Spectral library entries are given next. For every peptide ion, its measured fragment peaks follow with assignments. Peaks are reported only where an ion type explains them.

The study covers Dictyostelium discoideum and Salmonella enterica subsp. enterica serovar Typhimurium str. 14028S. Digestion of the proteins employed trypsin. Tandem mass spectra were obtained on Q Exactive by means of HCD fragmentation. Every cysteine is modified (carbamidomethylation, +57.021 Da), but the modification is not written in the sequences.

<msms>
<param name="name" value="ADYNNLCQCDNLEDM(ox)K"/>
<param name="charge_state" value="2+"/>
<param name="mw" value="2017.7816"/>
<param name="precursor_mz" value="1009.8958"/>
<mz>136.075 294.147 1328.487 409.174 538.216 561.191 1264.489 278.112 1040.398 691.303 765.342 674.277 578.218 1168.457 976.398 651.300 229.092 1151.428 474.218 880.369 392.154 1441.571 345.176 147.112 350.133 129.102 1377.575 520.207 701.347 1311.460 342.176 230.149 464.176 816.374 834.306 289.096 393.139 505.242 1555.617 130.086 228.134 1150.441 200.139 1491.620</mz>
<abundance>100 84 75 59 56 52 50 46 46 44 36 34 32 28 27 27 26 24 22 21 21 20 20 19 18 18 17 16 16 15 15 15 14 14 13 11 11 10 10 10 9 9 9 8</abundance>
<label>"immonium Y" "y2+" "y10+" "y3+" "y4+" "b5-NH3+" "y10-CH4SO+" "internal-YN" "y8+" "b6+" "y6+" "b6-NH3+" "b5+" "y9+" "y8-CH4SO+" "y5+" "internal-NN" "y9-NH3+" "y4-CH4SO+" "y7+" "internal-YNN" "y11+" "y3-CH4SO+" "y1+" "b3+" "y1-H2O+" "y11-CH4SO+" "y4-H2O+" "y6-CH4SO+" "y10-NH3+" "internal-NNL" "y2-CH4SO+" "b4+" "y7-CH4SO+" "b7-NH3+" "internal-CQ" "internal-DYN" "internal-YNNL" "y12+" "y1-NH3+" "internal-NL" "y9-H2O+" "internal-NL-CO" "y12-CH4SO+"</label>
</msms>
P(correct): 0.99

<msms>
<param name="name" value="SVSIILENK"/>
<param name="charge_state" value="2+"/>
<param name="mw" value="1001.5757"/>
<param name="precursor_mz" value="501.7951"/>
<mz>159.112 816.479 187.107 616.364 261.155 173.128 201.123 314.206 129.102 256.128 372.186 390.197 274.139 227.174 243.131 215.138 147.112 369.213 199.180 244.128 729.451 427.291 130.086 356.219 373.173 102.055 357.176</mz>
<abundance>100 31 26 23 18 16 14 12 12 10 8 8 7 7 7 6 5 5 4 4 4 3 3 2 2 2 2</abundance>
<label>"a2+" "y7+" "b2+" "y5+" "y2+" "internal-SI-CO" "internal-SI" "internal-SII" "y1-H2O+" "b3-H2O+" "y3-H2O+" "y3+" "b3+" "internal-II" "internal-LE" "internal-LE-CO" "y1+" "b4-H2O+" "internal-II-CO" "y2-NH3+" "y6+" "internal-SIIL" "y1-NH3+" "y6-H2O++" "y3-NH3+" "immonium E" "internal-LEN"</label>
</msms>
P(correct): 0.99

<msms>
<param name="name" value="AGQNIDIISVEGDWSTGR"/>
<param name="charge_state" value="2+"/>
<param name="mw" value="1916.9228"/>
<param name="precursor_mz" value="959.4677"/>
<mz>1093.485 1206.570 1434.677 606.297 907.386 778.344 1319.655 371.166 484.250 1006.452 712.359 456.252 599.274 467.223 582.249 101.071 228.134 257.123 695.330 354.138 243.107 1547.745 420.219 186.087 581.265 129.065 1661.791 200.138 300.129 175.118 825.434 232.139 1188.549 201.124 333.185 159.091 889.366 721.317 342.203 684.362 183.112</mz>
<abundance>100 66 56 37 36 31 25 24 23 22 19 18 18 14 13 13 12 12 10 9 9 8 8 8 8 5 4 4 4 4 3 3 3 3 3 3 3 3 3 2 2</abundance>
<label>"y10+" "y11+" "y13+" "y5+" "y8+" "y7+" "y12+" "b4+" "b5+" "y9+" "b7+" "a5+" "b6+" "b5-NH3+" "b6-NH3+" "a2+" "internal-NI" "b3+" "b7-NH3+" "b4-NH3+" "internal-QN" "y14+" "y4+" "internal-GQ" "b6-H2O+" "b2+" "y15+" "internal-NI-CO" "internal-GQN" "y1+" "b8+" "y2+" "y11-H2O+" "internal-IS" "y3+" "immonium W" "y8-H2O+" "y6+" "internal-IDI" "a7+" "internal-IS-H2O"</label>
</msms>
P(correct): 0.99